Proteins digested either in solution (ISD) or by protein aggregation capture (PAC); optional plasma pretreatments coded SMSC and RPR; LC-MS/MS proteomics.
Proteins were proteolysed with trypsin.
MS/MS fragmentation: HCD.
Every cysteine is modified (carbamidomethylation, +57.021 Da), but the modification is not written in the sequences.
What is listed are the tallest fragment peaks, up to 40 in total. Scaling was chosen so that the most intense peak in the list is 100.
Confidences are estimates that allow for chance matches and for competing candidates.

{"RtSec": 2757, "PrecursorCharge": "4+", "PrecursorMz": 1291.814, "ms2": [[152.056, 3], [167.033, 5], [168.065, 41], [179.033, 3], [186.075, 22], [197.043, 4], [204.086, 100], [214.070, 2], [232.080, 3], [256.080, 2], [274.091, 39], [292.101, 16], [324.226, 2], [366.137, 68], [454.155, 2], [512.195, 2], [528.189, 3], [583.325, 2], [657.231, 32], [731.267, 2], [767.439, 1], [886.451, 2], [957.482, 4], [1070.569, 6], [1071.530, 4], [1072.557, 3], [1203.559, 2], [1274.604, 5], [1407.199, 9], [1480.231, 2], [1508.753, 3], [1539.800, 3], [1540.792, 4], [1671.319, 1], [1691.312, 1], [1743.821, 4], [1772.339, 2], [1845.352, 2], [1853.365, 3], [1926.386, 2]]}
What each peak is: -
Best match: none found